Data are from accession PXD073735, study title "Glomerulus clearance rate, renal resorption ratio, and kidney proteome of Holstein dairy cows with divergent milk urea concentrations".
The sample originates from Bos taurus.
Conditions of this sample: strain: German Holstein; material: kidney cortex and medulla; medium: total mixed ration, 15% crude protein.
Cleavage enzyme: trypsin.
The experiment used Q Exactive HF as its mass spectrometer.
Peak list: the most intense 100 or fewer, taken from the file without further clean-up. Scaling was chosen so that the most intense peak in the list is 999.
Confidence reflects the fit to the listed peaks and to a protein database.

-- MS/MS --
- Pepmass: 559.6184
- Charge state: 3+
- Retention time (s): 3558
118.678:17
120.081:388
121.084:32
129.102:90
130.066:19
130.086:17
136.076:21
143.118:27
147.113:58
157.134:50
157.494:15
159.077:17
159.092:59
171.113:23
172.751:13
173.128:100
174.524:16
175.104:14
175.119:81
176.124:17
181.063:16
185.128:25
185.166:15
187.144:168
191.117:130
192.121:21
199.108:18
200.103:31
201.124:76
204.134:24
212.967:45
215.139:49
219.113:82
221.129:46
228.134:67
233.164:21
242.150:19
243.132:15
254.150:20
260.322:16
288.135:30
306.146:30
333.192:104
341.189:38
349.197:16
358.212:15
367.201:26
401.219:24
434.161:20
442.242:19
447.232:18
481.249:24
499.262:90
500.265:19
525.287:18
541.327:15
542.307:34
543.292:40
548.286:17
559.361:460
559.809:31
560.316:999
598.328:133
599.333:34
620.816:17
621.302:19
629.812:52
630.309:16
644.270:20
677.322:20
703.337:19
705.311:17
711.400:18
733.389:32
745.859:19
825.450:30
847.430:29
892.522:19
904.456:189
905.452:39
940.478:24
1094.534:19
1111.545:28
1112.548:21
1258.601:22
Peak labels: 147.113 is y1 +K, 204.134 is y2 +G, 341.189 is y3 +H, 442.242 is y4 +T, 499.262 is y5 +G, 598.328 is y6 +V, 825.450 is y8 +NI, 940.478 is y9 +D, 1111.545 is y11 +GN, 1258.601 is y12 +F, 629.812 is y12 2+, 219.113 is b2 +FA, 306.146 is b3 +S, 129.102 is y1-H2O, 130.086 is y1-NH3, 481.249 is y5-H2O, 1094.534 is y11-NH3, 620.816 is y12-H2O 2+, 621.302 is y12-NH3 2+, 288.135 is b3-H2O, 401.219 is b4-H2O, 548.286 is b5-H2O, 191.117 is a2, 159.077 is AS internal, 173.128 is SI-CO internal, 201.124 is SI internal, 228.134 is NI internal, 120.081 is imm. F, 121.084 is imm. F iso1, 192.121 is a2 iso1, 500.265 is y5 iso1, 599.333 is y6 iso1, 630.309 is y12 2+ iso1, 1112.548 is y11 iso1
What it could be: {"FASIFGNDNIVGTHGK": 0.99}
Chemical formula: C75H113N21O23
Calculated mass: 1675.8318 Da
Mass error: +0.9 ppm
Bonds covered: 12 of 15
Protein match: Cubilin (CUBN, F1MKV7)
Taxon: Bos taurus
Peptide ends: one end was not made by the enzyme
Residues the ladder does not order: F1-A2, G6-N7, N9-I10